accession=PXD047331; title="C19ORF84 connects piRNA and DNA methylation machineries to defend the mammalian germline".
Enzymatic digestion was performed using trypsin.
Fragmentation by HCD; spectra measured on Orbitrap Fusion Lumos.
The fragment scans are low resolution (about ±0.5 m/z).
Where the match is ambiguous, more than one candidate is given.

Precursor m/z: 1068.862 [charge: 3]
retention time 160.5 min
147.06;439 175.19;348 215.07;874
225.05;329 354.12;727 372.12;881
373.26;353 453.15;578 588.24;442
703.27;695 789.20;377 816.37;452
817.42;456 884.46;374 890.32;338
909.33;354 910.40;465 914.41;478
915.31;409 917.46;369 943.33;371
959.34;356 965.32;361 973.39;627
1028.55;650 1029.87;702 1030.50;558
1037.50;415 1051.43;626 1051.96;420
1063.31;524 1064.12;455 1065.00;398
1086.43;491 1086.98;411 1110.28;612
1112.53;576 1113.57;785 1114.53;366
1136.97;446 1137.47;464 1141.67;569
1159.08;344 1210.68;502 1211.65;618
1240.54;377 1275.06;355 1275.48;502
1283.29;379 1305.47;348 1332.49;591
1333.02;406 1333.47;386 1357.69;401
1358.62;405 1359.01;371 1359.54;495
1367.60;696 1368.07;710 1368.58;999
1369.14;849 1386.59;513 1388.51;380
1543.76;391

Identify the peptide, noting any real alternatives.
1) ELEVADQM[Oxidation]TLLQNC[Carbamidomethyl]WSELLVLDHIYR (secure)

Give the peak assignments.
  175.19 y1
  215.07 a2
  372.12 b3
  588.24 y4
  703.27 y5
  816.37 y6
  909.33 y14(2+)
  973.39 y15(2+)
  1028.55 y8
  1029.87 y16(2+)
  1086.43 y17(2+)
  1137.47 y18(2+)
  1141.67 y9
  1210.68 y19(2+)
  1275.06 y20(2+)
  1332.49 y21(2+)
  1357.69 y11
  1368.07 y22(2+)
  1543.76 y12

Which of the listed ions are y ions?
y1, y4, y5, y6, y8, y9, y11, y12, y14, y15, y16, y17, y18, y19, y20, y21 and y22.

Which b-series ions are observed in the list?
b3.